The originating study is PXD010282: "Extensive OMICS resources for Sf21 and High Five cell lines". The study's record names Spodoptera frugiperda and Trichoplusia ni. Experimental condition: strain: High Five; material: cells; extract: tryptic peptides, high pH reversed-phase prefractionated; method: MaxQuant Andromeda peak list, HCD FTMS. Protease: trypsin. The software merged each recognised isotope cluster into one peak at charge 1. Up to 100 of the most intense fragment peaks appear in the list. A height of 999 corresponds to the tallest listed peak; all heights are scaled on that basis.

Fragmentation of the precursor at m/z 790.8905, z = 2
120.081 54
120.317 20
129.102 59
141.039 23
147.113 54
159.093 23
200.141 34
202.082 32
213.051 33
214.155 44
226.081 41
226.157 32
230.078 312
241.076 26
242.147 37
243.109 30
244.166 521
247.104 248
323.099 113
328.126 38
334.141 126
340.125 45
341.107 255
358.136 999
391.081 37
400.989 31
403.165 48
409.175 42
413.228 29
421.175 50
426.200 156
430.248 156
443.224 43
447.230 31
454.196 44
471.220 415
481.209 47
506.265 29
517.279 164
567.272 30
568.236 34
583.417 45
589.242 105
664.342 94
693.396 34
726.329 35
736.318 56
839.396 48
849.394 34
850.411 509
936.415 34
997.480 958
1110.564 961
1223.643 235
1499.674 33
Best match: DNQIIFGEFSWPK
Assignment confidence: secure, 99%
Mods: none | Chemical formula: C75H105N17O21 | Precursor error: -0.4 ppm | Backbone bonds with an ion: 10 of 12 | Measured neutral mass: 1579.766 Da | Order not shown by the fragments: D1-N2, G7-E8
Peak assignments: 120.081 -> imm(F), 129.102 -> y_1-H2O+, 147.113 -> y_1+, 159.093 -> imm(W), 202.082 -> a_2+, 213.051 -> b_2-NH3+, 226.157 -> y_2-H2O+, 230.078 -> b_2+, 243.109 -> internal NQ, 244.166 -> y_2+, 334.141 -> internal FGE, 340.125 -> b_3-H2O+, 341.107 -> b_3-NH3+, 358.136 -> b_3+, 421.175 -> internal GEFS, 430.248 -> y_3+, 443.224 -> a_4+, 454.196 -> b_4-NH3+, 471.220 -> b_4+, 481.209 -> internal FGEF, 517.279 -> y_4+, 567.272 -> b_5-NH3+, 664.342 -> y_5+, 850.411 -> y_7+, 997.480 -> y_8+, 1110.564 -> y_9+, 1223.643 -> y_10+